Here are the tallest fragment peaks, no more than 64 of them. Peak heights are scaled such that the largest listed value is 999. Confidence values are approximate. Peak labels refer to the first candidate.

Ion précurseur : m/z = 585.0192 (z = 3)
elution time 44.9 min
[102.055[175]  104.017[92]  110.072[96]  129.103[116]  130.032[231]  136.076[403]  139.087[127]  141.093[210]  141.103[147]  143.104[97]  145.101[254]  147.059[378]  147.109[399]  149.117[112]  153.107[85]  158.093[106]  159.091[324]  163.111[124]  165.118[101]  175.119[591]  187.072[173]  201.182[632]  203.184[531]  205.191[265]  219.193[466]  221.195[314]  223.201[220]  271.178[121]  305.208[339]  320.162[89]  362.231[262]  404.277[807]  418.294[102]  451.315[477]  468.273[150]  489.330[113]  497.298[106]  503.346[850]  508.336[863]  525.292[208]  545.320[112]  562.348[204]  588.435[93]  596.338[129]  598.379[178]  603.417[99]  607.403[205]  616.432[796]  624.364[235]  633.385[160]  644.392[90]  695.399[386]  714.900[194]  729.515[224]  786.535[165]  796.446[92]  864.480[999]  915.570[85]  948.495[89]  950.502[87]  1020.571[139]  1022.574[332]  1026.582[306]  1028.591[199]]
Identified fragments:
y(1) +K[+304.2054]	451.32
y(2) +G	508.34
y(3) +V	607.40
b(1) +[+304.2054]-V	404.28
b(2) +V	503.35
b(3) +L	616.43
b(4) +L	729.52
b(5) +G	786.54
b(6) +E	915.57
a(3)	588.44
immonium E	102.06
whole tag	305.21
Assignment: [+304.2054]-VVLLGEGC[+71.0371]VGK[+304.2054]
Confidence in the match: 75%
Next best: anything else (25%)

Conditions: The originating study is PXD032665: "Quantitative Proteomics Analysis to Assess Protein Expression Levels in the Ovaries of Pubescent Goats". Source organism: Capra hircus. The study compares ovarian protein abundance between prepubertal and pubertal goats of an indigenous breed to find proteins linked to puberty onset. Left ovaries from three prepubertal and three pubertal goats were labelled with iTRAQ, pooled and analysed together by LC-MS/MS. The enzyme used for digestion was trypsin. MS instrument: Q Exactive HF.